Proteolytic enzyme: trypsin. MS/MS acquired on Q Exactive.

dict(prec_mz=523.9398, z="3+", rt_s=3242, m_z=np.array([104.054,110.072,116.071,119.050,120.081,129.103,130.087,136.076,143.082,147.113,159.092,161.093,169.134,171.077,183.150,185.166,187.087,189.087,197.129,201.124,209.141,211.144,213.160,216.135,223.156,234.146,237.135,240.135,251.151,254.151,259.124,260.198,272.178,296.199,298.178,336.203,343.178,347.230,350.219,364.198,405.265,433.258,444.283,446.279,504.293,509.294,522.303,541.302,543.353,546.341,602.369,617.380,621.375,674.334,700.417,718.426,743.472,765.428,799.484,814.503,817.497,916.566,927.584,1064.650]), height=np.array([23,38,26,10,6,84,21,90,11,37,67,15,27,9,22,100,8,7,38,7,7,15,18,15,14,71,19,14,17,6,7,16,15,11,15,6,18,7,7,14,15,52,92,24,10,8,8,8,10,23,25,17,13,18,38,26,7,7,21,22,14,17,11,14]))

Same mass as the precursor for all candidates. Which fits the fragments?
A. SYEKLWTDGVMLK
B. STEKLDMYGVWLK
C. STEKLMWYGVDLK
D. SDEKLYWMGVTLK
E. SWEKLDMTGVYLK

Result: B, STEKLDMYGVWLK.

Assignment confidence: 0.99
Assigned peaks: 136.076 -> immonium Y; 129.103 -> y1-H2O; 159.092 -> immonium W; 147.113 -> y1; 602.369 -> y5; 446.279 -> y3; 104.054 -> immonium M; 130.087 -> y1-NH3; 674.334 -> b6; 343.178 -> int. GVW; 260.198 -> y2; 161.093 -> a2; 171.077 -> b2-H2O; 541.302 -> b5-H2O; 189.087 -> b2; 765.428 -> y6
Likely also present: VLPVVHIATVVPISK [z=3] - 213.160 -> b2; 234.146 -> y2; 347.230 -> y3; 444.283 -> y4; 543.353 -> y5; 743.472 -> y7; 814.503 -> y8; 927.584 -> y9; 1064.650 -> y10